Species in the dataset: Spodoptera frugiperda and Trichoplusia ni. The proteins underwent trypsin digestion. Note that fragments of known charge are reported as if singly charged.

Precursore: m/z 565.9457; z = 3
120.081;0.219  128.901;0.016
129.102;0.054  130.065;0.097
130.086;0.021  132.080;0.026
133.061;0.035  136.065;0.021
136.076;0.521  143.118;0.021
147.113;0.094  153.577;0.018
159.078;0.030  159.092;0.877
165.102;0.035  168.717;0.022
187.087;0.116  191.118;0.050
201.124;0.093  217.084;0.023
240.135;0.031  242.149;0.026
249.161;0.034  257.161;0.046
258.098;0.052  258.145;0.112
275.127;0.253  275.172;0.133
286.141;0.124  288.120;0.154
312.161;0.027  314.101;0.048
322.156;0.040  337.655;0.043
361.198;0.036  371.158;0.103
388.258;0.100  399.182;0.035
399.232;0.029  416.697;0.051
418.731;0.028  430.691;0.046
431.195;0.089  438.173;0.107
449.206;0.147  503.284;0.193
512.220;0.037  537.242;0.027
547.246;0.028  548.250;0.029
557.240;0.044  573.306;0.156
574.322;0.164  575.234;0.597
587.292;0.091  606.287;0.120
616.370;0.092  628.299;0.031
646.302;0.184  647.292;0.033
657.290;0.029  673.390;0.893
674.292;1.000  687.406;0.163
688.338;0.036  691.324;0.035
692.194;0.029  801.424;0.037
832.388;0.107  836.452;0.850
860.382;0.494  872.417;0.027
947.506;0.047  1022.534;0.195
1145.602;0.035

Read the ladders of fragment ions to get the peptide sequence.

The 3+ precursor ion, m/z 565.9457, has neutral mass 1694.815 Da.

The y series is read from the C-terminus and starts from water plus a proton (19.018):
y1 147.113: +128.095 = K
y2 275.172: +128.059 = Q
y3 388.258: +113.086 = L/I
y4 503.284: +115.026 = D
y5 616.370: +113.086 = L/I
y6 673.390: +57.020 = G
y7 836.452: +163.062 = Y
y8 1022.534: +186.082 = W
Subtracting the last y ion from MH+: 673.29 = an unresolved gap

b series, read from the N-terminus, starting from a proton (1.007):
b2 275.127: +274.120 = a gap consistent with H + H
b? 575.234: +300.107 = a gap that may be H + Y, or N + W (this step gives no order)
b? 860.382: +285.148 = a gap that may be E + R, or V + W (this step gives no order)

Given the precursor mass, the b ion at 575.234 and the y ion at 1022.534 break bonds that are 99.06 apart: V

Result: <274.120><300.107>VWYGLDLQK, incomplete where a mass is shown. Any L could be I.

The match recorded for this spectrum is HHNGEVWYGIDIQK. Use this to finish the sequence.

HH accounts for the 274.120 gap (calc. 274.118).
NGE accounts for the 300.107 gap (calc. 300.107).
Total: 1694.817 Da calculated, 1694.815 Da from the precursor.

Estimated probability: 0.99
Peak labels: 129.102 (y_1-H2O) | 130.086 (y_1-NH3) | 136.076 (imm Y) | 147.113 (y_1) | 159.092 (imm W) | 242.149 (int(IQ)) | 257.161 (y_2-H2O) | 258.145 (y_2-NH3) | 275.127 (b_2) | 275.172 (y_2) | 286.141 (int(GEV)) | 288.120 (b_5 2+) | 337.655 (b_6 2+) | 371.158 (b_3-H2O) | 388.258 (y_3) | 418.731 (y_7 2+) | 430.691 (b_7 2+) | 438.173 (int(HNGE)) | 449.206 (int(YGID)) | 503.284 (y_4) | 575.234 (b_5) | 616.370 (y_5) | 673.390 (y_6) | 832.388 (a_7) | 836.452 (y_7) | 860.382 (b_7) | 1022.534 (y_8)